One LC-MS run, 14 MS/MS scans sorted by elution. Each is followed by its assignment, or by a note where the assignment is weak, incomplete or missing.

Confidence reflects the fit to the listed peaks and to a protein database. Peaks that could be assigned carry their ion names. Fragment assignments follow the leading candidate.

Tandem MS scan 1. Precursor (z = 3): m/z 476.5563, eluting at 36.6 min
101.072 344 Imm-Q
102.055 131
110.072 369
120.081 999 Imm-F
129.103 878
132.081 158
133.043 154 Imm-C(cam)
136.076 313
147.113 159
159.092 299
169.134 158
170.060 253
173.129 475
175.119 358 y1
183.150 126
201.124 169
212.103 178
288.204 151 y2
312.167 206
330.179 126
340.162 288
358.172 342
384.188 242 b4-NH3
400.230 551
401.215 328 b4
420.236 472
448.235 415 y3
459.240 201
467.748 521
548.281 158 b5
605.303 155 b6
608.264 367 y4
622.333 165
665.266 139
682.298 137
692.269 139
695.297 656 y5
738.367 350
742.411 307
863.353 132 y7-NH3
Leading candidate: KGSQFGQSC[+57.0215]C[+57.0215]LR
Reliability: firm, 99%
Not ruled out: none in contention
Modifications: carbamidomethylation on C9 and carbamidomethylation on C10
Bond coverage: 8 of 11
Protein: Bifunctional glutamate/proline--tRNA ligase (Eprs1, Q8CGC7)
Order not fixed by the main ion series: K1-Q4

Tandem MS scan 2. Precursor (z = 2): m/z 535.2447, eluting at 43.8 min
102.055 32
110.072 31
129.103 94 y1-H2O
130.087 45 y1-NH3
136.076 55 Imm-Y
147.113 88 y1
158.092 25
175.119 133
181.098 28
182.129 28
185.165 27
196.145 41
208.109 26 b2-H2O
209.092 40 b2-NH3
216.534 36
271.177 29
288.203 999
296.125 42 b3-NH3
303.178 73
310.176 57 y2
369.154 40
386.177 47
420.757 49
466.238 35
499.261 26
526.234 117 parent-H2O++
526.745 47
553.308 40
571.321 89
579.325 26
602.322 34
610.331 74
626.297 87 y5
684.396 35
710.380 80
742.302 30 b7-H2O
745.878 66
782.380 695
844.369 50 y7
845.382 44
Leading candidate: QPSMGC[+57.0215]VYK
Reliability: firm, 99%
Not ruled out: none in contention
Modifications: carbamidomethylation on C6
Bond coverage: 4 of 8
Protein: Nicotinate phosphoribosyltransferase (Naprt, Q8CC86)
Order not fixed by the main ion series: Q1-P2, S3-M4, G5-V7

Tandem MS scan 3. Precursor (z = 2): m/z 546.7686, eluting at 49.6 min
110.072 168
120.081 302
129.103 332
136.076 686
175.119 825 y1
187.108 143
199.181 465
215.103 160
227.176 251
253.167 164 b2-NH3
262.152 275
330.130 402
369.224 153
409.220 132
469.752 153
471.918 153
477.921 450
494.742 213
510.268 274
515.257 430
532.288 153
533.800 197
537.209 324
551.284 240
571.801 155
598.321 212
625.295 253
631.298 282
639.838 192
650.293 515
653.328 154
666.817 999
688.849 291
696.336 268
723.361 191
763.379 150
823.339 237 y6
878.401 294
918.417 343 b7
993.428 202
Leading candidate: LRMESWDR
Reliability: good, 90%
Not ruled out: none in contention
Modifications: none
Bond coverage: 2 of 7
Protein: NADH dehydrogenase [ubiquinone] 1 beta subcomplex subunit 9 (Ndufb9, Q9CQJ8)
Order not fixed by the main ion series: L1-R2, M3-D7
Probably co-isolated: KRHEM[+15.9949]PPHIYAIADTAYR, 4+, precursor 547.03. Ions: y3 409.220, y4 510.268, y5 625.295, y6 696.336

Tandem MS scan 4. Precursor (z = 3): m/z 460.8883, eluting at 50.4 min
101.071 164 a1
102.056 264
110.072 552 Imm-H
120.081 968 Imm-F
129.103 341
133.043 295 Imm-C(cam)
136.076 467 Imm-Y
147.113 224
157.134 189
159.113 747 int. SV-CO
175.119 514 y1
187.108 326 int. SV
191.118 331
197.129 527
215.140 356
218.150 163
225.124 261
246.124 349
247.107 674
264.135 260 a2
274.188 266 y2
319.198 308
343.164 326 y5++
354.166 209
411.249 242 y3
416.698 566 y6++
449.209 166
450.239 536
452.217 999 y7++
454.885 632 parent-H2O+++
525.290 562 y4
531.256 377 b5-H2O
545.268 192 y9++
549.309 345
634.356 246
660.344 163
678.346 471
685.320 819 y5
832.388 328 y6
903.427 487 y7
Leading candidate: QYSVAFC[+57.0215]NHVR
Reliability: firm, 99%
Not ruled out: none in contention
Modifications: carbamidomethylation on C7
Bond coverage: 8 of 10
Protein: Protein Niban 1 (Niban1, Q3UW53)
Order not fixed by the main ion series: Q1-Y2, S3-V4
Probably co-isolated: ELEVMTAK, 2+, precursor 460.74. Ions: y1 147.113, y2 218.150, y3 319.198, y4 450.239, y5 549.309, y6 678.346

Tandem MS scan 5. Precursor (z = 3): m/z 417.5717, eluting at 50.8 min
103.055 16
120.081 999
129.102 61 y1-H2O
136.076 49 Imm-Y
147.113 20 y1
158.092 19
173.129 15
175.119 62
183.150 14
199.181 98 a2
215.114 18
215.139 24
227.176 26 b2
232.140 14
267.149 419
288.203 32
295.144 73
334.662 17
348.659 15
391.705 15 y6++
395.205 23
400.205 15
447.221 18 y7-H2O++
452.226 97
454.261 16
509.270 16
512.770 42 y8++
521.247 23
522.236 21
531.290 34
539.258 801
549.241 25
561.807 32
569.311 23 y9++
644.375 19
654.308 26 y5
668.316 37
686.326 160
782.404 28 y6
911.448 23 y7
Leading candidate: LLIEKYETNK
Reliability: good, 90%
Not ruled out: none in contention
Modifications: none
Bond coverage: 6 of 9
Protein: 1-phosphatidylinositol 4,5-bisphosphate phosphodiesterase beta-3 (Plcb3, P51432)
Order not fixed by the main ion series: Y6-N9
Probably co-isolated: FFSGYGR, 2+, precursor 417.20. Ions: y1 175.119, y2 232.140, b2 295.144, y3 395.205, y4 452.226, y5 539.258, y6 686.326

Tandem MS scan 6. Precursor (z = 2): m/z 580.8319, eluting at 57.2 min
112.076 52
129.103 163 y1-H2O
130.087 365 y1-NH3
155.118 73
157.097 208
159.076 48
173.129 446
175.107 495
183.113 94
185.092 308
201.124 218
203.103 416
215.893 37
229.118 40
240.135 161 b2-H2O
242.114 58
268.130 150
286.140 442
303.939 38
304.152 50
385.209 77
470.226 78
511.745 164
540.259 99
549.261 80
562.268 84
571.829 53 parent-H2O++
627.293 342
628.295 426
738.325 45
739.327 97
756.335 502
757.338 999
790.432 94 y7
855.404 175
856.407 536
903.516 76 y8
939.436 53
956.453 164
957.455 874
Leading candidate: EKISLQDLSK
Reliability: tentative, 60%
Not ruled out: none in contention
Probably co-isolated: TTTVESSFMR, 2+, precursor 579.78. Ions: b2 203.103, b3 304.152, y4 540.259, y5 627.293, y6 756.335, y7 855.404, y8 956.453

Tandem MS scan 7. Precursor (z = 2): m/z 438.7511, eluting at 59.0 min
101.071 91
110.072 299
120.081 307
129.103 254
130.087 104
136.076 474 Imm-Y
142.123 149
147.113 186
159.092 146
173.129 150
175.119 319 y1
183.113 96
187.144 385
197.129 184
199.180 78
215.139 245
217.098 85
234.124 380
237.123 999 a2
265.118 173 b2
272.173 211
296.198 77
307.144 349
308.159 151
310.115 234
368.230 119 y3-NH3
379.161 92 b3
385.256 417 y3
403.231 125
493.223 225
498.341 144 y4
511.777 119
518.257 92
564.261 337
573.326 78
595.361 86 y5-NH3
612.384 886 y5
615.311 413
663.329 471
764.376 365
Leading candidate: TYNIPIR
Reliability: firm, 99%
Not ruled out: none in contention
Modifications: none
Bond coverage: 4 of 6
Protein: Ubiquitin-conjugating enzyme E2 variant 3 (Uevld, Q3U1V6)
Order not fixed by the main ion series: T1-Y2, P5-I6

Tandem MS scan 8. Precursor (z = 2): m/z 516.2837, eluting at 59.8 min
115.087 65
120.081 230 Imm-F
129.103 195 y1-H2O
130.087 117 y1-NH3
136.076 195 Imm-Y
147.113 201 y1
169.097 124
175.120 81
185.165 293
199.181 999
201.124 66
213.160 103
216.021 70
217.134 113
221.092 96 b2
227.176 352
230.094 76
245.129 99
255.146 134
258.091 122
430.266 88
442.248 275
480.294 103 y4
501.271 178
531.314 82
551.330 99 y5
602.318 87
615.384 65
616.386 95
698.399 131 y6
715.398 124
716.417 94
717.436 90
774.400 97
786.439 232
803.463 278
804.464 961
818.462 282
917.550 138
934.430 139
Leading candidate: YGLFAPVHK
Reliability: good, 90%
Not ruled out: none in contention
Modifications: none
Bond coverage: 5 of 8
Protein: CAP-Gly domain-containing linker protein 1 (Clip1, Q922J3)
Order not fixed by the main ion series: Y1-G2, P6-H8
Probably co-isolated: FPALTPEQK, 2+, precursor 515.78. Ions: b2 245.129, y4 501.271, y5 602.318, y6 715.398, y7 786.439

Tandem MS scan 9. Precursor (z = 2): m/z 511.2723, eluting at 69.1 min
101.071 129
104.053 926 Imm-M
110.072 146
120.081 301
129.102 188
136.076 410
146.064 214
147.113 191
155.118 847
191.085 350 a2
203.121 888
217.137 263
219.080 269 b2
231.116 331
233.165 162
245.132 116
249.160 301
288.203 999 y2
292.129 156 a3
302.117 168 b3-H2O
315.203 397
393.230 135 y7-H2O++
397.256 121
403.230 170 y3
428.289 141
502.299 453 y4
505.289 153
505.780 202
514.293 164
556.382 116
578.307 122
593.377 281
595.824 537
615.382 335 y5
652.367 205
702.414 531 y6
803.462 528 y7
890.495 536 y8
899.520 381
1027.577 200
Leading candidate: MSTSIVDLR
Reliability: firm, 99%
Not ruled out: none in contention
Modifications: none
Bond coverage: 7 of 8
Protein: Calcium-activated chloride channel regulator 1 (Clca1, Q9D7Z6)
Order not fixed by the main ion series: L8-R9

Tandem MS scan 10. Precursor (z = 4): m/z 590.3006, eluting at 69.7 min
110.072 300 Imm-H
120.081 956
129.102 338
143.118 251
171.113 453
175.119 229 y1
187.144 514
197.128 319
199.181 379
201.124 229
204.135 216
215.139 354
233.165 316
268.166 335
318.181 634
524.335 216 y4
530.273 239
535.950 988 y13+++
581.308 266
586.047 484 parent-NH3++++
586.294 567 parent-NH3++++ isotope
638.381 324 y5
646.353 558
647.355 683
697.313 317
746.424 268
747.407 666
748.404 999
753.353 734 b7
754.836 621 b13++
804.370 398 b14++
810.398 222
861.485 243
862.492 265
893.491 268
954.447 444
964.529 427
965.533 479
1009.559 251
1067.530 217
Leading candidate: RAPSPEDPERDEEVLNHVLR
Reliability: good, 90%
Not ruled out: none in contention
Modifications: none
Bond coverage: 6 of 19
Protein: Epidermal growth factor receptor kinase substrate 8-like protein 3 (Eps8l3, Q91WL0)
Order not fixed by the main ion series: R1-D7, P8-E13, H17-L19

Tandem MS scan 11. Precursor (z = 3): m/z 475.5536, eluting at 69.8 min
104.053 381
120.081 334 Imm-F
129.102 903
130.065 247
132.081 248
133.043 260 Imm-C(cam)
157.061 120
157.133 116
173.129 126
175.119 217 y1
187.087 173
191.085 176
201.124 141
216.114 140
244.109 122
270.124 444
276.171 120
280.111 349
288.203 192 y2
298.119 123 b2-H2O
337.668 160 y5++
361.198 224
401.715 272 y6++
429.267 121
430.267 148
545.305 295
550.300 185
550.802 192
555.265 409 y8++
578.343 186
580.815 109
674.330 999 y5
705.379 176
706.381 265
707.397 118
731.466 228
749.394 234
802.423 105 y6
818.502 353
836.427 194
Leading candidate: EWC[+57.0215]FKPC[+57.0215]EIR
Reliability: firm, 99%
Not ruled out: none in contention
Modifications: carbamidomethylation on C3 and carbamidomethylation on C7
Bond coverage: 5 of 9
Order not fixed by the main ion series: E1-W2, C3-F4, P6-E8

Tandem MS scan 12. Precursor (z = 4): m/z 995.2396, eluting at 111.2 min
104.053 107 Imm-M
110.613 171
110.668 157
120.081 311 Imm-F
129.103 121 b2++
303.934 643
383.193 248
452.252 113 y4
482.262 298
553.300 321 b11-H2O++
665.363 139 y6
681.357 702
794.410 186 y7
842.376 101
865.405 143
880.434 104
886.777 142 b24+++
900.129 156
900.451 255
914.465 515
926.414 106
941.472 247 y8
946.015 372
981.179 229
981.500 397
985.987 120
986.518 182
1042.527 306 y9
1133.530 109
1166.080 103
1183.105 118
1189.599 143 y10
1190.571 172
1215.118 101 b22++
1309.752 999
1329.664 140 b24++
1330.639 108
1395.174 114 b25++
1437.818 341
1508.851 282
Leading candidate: KKPDLADGSNPDGDLLQEHWLVNDMFTFENVGFTK
Reliability: good, 90%
Not ruled out: none in contention
Modifications: none
Bond coverage: 9 of 34
Protein: Guanine nucleotide exchange factor MSS4 (Rabif, Q91X96)
Order not fixed by the main ion series: P3-V22, N23-D24, N30-V31, G32-K35
Probably co-isolated: VPEGVAGAPNEAALLALIER, 2+, precursor 995.55. Ions: b4 383.193, b5 482.262, b8 681.357, y12 1309.752, y14 1437.818, y15 1508.851

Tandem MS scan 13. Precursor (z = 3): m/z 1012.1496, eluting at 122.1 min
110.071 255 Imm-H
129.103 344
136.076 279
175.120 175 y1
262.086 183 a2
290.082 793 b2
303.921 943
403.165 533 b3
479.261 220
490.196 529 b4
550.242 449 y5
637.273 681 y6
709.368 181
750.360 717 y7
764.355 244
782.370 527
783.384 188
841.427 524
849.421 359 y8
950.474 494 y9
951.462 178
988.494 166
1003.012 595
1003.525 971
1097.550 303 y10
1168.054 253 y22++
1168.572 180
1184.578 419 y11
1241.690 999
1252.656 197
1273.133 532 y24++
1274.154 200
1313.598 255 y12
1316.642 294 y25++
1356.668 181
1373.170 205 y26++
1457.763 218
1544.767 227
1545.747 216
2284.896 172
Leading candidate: C[+57.0215]ELSPISASHPVQALMESFTVLSGC[+57.0215]ASR
Reliability: good, 90%
Not ruled out: none in contention
Modifications: carbamidomethylation on C1 and carbamidomethylation on C25
Bond coverage: 13 of 27
Protein: Transforming growth factor beta receptor type 3 (Tgfbr3, O88393)
Order not fixed by the main ion series: C1-E2, P5-I6, S7-M16, G24-S27

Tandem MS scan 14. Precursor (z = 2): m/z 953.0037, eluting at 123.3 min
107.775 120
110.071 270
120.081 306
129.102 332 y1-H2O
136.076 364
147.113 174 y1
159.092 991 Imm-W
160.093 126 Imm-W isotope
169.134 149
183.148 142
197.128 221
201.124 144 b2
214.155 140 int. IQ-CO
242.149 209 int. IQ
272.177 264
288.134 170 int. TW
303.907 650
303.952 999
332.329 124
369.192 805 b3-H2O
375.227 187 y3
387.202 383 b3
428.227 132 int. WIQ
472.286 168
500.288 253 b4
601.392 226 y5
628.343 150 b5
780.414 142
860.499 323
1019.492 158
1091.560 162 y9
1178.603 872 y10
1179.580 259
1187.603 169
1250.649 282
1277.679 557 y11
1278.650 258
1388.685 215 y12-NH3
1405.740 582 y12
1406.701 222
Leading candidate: VTWIQVSTMEELLDLK
Reliability: firm, 99%
Not ruled out: none in contention
Modifications: none
Bond coverage: 9 of 15
Protein: Xanthine dehydrogenase/oxidase (Xdh, Q00519)
Order not fixed by the main ion series: V1-T2, T8-E11, D14-L15

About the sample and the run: The sample was sourced from Mus musculus. The sample: genotype: wild type; health: healthy. Enzyme: trypsin. Acquisition details: instrument Q Exactive HF-X, fragmentation HCD.